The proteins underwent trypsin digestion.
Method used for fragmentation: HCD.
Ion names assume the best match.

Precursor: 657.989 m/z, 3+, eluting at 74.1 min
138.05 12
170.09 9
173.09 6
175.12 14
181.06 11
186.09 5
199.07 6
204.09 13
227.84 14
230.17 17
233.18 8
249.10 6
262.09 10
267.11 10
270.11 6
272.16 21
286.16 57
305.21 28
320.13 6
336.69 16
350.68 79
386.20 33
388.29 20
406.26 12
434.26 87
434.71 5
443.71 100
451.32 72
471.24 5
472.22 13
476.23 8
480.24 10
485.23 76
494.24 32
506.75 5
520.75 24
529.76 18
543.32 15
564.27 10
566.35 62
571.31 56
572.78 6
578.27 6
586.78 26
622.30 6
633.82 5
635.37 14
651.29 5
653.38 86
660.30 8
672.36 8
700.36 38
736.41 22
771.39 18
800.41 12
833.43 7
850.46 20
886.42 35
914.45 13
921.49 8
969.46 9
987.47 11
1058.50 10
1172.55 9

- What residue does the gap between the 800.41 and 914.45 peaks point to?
  The separation is 114.04, consistent with asparagine (N) at residue mass 114.04.

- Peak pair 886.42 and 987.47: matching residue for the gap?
  Observed 101.05, residue mass 101.05, matched to threonine (T).

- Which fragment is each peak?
  443.71 -> b5++, 434.26 -> b1, 653.38 -> y3, 350.68 -> b3++, 485.23 -> b6-H2O++, 451.32 -> y1, 566.35 -> y2, 286.16 -> b2++, 571.31 -> b2, 700.36 -> b3, 886.42 -> b5, 386.20 -> b4++, 494.24 -> b6++, 305.21 -> cleaved tag, 586.78 -> b8++, 520.75 -> b7-H2O++, 736.41 -> y4-CH4SO, 850.46 -> y5-CH4SO, 529.76 -> b7++, 771.39 -> b4, 543.32 -> a2, 635.37 -> y3-H2O, 914.45 -> y5, 800.41 -> y4, 406.26 -> a1, 987.47 -> b6, 267.11 -> int. HE, 1058.50 -> b7, 262.09 -> int. NM(ox), 1172.55 -> b8, 969.46 -> b6-H2O, 660.30 -> b9++, 672.36 -> a3, 921.49 -> y6-CH4SO, 173.09 -> int. TA, 249.10 -> int. HE-H2O, 578.27 -> b8-NH3++, 434.71 -> b5-H2O++, 186.09 -> int. AN, 651.29 -> b9-H2O++

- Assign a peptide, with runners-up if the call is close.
  (tmtpro)-EHEADTANM(ox)SDK(tmtpro)
Confidence: near certain, 99%

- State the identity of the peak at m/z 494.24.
  What appears at m/z 494.24 is b6++, namely the first 6 residues (EHEADT), charge 2+.

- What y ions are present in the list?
  y1, y2, y3, y4 and y5.